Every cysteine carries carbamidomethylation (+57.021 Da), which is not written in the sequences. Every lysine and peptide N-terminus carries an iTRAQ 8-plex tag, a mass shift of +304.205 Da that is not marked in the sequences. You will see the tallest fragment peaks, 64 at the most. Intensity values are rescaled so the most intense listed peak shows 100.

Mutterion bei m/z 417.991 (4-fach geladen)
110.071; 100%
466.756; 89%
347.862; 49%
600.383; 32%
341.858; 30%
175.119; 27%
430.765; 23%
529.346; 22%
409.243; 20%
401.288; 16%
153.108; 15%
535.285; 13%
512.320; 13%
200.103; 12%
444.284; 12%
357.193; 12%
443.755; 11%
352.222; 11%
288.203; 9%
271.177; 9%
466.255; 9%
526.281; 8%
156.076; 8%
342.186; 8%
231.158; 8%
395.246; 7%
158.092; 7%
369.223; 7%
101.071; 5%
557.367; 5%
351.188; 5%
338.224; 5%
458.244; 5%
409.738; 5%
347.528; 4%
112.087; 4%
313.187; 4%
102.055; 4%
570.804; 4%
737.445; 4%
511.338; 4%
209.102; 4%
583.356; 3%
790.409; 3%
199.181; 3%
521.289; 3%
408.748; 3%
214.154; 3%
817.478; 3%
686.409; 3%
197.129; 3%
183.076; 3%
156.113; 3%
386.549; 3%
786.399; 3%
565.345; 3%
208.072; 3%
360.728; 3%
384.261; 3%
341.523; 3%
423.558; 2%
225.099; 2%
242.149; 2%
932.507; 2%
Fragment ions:
- 175.12: y1 +R
- 288.20: y2 +L
- 401.29: y3 +L
- 529.35: y4 +Q
- 600.38: y5 +A
- 737.45: y6 +H
- 369.22: y6^2+
- 231.16: b1^2+ +R
- 352.22: b3^2+ +LE
- 817.48: b4 +N
- 409.24: b4^2+
- 932.51: b5 +N(deam)
- 466.76: b5^2+
- 535.29: b6^2+ +H
- 357.19: b6^3+
- 570.80: b7^2+ +A
- 423.56: b8^3+ +Q
- 158.09: y1-17
- 271.18: y2-17
- 384.26: y3-17
- 512.32: y4-17
- 583.36: y5-17
- 557.37: b2-17
- 686.41: b3-17
- 458.24: b5-17^2+
- 526.28: b6-18^2+
- 200.10: internal AQ
- 209.10: internal HA
- 214.15: internal QL-28
- 242.15: internal QL
- 313.19: internal AQL
- 101.07: Q immonium
- 102.06: E immonium
- 110.07: H immonium
- 112.09: R-17 immonium
Top hit: RLENN(deam)HAQLLR
Match confidence: fairly confident
Next best: RLEN(deam)NHAQLLR, doubtful
The fragments leave the site open.
Modifications: deamidation on N5
Elemental formula: C64[13C]7H121N24[15N]O21
Calculated mass: 1667.9374 Da
Explained intensity: 67%
Cleavages seen: 9 of 10
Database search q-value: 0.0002
Residues whose order the peaks leave open: L2-E3

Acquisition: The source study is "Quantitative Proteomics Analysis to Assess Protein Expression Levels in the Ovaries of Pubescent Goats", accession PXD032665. Origin (species): Capra hircus. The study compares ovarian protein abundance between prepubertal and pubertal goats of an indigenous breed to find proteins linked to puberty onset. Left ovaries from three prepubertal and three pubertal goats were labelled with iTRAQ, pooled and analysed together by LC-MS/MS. Conditions of this sample: strain: Anhui white goat; material: ovary; itraq mix: prepubertal and pubertal ovaries. The proteins underwent trypsin digestion. Instrument | Q Exactive HF.